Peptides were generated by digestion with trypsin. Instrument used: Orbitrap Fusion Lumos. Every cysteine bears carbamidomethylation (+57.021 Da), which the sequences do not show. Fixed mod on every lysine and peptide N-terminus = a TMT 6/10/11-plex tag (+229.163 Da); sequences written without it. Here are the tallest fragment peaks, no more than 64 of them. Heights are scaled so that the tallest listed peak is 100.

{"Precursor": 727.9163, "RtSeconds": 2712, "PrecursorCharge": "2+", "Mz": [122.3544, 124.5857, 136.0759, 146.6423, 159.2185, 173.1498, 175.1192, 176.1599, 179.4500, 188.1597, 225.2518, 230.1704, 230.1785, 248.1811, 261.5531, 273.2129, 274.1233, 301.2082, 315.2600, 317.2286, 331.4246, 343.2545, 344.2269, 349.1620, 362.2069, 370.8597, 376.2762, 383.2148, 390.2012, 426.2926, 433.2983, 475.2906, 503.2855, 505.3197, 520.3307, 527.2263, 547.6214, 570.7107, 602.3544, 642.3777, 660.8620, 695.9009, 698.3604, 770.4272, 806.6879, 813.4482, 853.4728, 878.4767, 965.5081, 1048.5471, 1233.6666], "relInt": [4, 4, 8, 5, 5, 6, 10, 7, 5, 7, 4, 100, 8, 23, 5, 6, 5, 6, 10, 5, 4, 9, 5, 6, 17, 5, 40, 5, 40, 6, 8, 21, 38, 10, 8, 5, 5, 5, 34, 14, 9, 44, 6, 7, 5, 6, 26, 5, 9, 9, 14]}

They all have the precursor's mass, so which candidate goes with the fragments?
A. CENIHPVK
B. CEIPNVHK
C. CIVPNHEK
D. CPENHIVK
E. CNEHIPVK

C.

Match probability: 99%
Ion assignments:
m/z 230.1704: whole tag
m/z 349.1620: internal PNH
m/z 362.2069: a1
m/z 376.2762: y1
m/z 390.2012: b1
m/z 475.2906: a2
m/z 503.2855: b2
m/z 505.3197: y2
m/z 602.3544: b3
m/z 642.3777: y3
m/z 813.4482: b5
m/z 853.4728: y5